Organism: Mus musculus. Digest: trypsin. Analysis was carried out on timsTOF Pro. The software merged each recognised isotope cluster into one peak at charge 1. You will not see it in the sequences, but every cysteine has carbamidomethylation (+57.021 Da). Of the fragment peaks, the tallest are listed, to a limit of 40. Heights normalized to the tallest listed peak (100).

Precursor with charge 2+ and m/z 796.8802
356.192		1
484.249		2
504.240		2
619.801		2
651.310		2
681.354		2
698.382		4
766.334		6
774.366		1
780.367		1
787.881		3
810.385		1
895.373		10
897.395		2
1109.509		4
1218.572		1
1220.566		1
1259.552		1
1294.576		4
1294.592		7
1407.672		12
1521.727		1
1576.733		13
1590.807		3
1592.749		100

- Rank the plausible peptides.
  - ANIGQK[hydroxyisobutyryl]EDFEEAR	90%

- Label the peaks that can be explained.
  504.24  y4
651.31  y5
766.33  y6
895.37  y7
1109.51  y8
1294.59  y10
1407.67  y11
1521.73  y12
356.19  b4
484.25  b5
698.38  b6
1218.57  b10
681.35  b6-NH3
787.88  precursor-H2O^2
1592.75  precursor

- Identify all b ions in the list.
  b4, b5, b6 and b10.

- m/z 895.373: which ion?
  m/z 895.373 corresponds to y7, i.e. the last 7 residues (EDFEEAR), charge 1+.

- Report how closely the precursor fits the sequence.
  Calculated m/z: 796.8812; error: -1.2 ppm.

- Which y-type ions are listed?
  y4, y5, y6, y7, y8, y10, y11 and y12.